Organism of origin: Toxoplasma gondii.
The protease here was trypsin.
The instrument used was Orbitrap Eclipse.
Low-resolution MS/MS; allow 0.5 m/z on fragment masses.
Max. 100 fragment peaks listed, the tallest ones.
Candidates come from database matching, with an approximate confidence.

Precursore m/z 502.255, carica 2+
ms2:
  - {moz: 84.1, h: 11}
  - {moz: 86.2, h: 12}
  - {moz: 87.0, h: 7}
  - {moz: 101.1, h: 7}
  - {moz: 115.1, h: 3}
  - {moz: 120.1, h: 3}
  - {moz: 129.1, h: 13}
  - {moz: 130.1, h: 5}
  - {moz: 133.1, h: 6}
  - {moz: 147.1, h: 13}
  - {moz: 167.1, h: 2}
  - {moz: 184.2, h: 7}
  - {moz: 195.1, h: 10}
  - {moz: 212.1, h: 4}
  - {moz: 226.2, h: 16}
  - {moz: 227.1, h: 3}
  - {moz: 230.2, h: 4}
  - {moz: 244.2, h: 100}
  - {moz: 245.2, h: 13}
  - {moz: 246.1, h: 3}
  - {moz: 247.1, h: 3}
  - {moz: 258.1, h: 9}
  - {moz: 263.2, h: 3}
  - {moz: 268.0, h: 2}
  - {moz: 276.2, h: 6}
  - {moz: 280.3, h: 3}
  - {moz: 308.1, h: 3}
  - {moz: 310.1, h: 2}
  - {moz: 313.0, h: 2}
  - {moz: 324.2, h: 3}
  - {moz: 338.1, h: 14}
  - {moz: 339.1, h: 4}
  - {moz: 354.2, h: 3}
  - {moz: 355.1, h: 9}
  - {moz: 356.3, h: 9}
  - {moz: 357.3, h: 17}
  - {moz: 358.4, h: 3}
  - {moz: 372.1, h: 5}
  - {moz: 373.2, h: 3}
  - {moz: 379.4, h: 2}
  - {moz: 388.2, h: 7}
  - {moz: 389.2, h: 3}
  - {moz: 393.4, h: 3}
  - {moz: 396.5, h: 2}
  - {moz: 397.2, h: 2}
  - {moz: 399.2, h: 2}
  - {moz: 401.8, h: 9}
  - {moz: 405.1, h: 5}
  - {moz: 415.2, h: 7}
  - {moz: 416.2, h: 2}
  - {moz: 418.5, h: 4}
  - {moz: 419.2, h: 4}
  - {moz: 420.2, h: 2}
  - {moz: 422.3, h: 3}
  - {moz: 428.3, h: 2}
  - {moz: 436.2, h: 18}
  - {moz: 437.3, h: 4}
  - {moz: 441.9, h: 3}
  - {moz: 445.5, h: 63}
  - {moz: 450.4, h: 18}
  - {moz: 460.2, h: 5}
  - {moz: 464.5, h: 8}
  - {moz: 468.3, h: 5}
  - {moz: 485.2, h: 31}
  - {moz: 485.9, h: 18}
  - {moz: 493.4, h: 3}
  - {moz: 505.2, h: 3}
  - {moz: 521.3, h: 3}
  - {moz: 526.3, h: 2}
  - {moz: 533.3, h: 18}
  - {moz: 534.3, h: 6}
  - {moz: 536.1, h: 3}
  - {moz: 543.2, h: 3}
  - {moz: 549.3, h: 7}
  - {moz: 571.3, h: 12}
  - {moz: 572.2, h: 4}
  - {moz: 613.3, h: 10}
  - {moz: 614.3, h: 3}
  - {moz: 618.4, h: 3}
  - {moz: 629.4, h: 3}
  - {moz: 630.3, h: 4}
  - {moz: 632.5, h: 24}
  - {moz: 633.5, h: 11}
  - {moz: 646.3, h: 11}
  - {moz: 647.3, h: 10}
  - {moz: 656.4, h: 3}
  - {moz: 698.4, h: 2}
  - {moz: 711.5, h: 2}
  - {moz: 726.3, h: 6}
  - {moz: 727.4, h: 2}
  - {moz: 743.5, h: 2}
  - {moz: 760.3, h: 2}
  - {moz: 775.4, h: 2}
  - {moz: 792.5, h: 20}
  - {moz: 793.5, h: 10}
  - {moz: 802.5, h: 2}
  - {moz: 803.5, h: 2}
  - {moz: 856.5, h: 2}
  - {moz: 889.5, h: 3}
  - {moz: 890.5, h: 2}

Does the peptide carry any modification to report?
Yes, the peptide has carbamidomethylation on C3.

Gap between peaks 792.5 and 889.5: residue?
The spacing of 97.0 matches proline (P), whose residue mass is 97.1.

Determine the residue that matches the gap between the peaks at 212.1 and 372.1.
A residue mass of 160.0, that of cysteine (C) with carbamidomethylation, matches the observed gap of 160.0.

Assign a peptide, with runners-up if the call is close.
NPC(cam)FQIPK
Confidence in the match: 0.99

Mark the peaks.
{"imm. L/I": 86.2, "imm. F": 120.1, "y(1)-H2O": 129.1, "y(1)": 147.1, "a(2)": 184.2, "b(2)-NH3": 195.1, "b(2)": 212.1, "y(2)-H2O": 226.2, "y(2)": 244.2, "b(3)-H2O": 354.2, "b(3)-NH3": 355.1, "y(3)": 357.3, "y(3) 13C": 358.4, "b(3)": 372.1, "y(7)++": 445.5, "y(4)-NH3": 468.3, "y(4)": 485.2, "b(5)-H2O": 629.4, "b(5)-NH3": 630.3, "y(5)": 632.5, "y(5) 13C": 633.5, "b(5)": 647.3, "b(6)-NH3": 743.5, "b(6)": 760.3, "y(6)-NH3": 775.4, "y(6)": 792.5, "y(6) 13C": 793.5, "y(7)": 889.5}